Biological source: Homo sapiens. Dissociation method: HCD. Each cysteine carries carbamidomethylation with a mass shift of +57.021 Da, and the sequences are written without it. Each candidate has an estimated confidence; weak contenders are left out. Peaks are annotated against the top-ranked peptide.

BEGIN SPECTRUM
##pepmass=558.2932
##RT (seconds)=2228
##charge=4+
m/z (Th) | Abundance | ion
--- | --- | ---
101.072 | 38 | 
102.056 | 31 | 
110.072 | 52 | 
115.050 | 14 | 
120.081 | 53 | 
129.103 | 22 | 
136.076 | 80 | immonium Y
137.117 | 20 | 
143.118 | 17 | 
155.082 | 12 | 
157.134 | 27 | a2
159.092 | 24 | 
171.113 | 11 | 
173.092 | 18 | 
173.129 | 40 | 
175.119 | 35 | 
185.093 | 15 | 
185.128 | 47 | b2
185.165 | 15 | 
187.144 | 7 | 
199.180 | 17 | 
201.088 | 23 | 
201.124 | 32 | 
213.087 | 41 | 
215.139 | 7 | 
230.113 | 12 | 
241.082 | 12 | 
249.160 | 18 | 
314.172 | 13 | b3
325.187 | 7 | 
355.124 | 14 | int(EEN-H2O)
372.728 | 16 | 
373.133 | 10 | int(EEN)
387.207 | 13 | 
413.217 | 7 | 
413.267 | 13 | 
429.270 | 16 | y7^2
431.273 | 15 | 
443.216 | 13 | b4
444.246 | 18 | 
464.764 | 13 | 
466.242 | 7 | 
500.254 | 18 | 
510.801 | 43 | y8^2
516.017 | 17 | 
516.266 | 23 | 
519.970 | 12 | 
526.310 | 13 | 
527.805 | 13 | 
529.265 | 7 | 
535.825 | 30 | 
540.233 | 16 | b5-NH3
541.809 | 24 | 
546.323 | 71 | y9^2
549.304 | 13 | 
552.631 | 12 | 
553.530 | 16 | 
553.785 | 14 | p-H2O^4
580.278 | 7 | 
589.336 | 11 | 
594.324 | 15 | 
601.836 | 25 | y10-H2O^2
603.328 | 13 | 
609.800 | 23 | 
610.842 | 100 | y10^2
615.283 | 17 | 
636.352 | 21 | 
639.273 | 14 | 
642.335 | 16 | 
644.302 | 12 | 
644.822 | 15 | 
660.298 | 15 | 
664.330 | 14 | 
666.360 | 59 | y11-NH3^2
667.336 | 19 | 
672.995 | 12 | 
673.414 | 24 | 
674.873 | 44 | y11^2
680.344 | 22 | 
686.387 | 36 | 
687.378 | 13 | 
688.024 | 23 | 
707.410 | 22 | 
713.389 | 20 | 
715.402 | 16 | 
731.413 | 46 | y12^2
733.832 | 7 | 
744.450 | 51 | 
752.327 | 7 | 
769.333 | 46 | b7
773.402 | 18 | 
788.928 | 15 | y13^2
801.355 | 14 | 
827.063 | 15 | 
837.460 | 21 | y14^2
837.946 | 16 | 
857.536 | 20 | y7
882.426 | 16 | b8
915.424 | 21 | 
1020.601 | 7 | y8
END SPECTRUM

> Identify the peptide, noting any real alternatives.
LAEENPDLQEAYIAKQ(deam)KRL 0.90

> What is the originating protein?
Ganglioside-induced differentiation-associated protein 1 (GDAP1, Q8TB36), residues 174 to 192.

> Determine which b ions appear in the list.
b2, b3, b4, b7 and b8.